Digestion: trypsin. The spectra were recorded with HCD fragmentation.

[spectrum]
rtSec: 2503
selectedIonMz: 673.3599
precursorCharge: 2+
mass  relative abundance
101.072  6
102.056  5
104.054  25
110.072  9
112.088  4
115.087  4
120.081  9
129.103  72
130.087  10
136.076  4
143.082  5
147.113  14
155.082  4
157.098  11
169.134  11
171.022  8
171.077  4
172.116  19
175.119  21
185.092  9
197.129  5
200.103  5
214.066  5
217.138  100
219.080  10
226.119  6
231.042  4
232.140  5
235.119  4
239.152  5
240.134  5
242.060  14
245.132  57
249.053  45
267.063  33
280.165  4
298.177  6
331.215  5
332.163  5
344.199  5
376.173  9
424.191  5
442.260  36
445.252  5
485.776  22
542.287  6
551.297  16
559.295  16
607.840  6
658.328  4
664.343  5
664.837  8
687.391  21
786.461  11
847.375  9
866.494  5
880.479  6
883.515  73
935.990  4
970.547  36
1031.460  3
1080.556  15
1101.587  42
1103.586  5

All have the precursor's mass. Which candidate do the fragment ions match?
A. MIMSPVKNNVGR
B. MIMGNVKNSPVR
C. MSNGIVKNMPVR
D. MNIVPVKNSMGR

Answer: A

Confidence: 0.99
Interpreted peaks: [(175.119, "y1"), (232.140, "y2"), (445.252, "y4"), (559.295, "y5"), (687.391, "y6"), (344.199, "y6++"), (786.461, "y7"), (883.515, "y8"), (442.260, "y8++"), (970.547, "y9"), (485.776, "y9++"), (1101.587, "y10"), (551.297, "y10++"), (607.840, "y11++"), (245.132, "b2"), (376.173, "b3"), (866.494, "y8-NH3"), (542.287, "y10-H2O++"), (217.138, "a2"), (129.103, "internal-VG-CO"), (157.098, "internal-VG"), (169.134, "internal-PV-CO"), (185.092, "internal-SP"), (197.129, "internal-PV"), (219.080, "internal-MS"), (332.163, "internal-IMS"), (104.054, "Imm-M"), (112.088, "Imm-R-NH3")]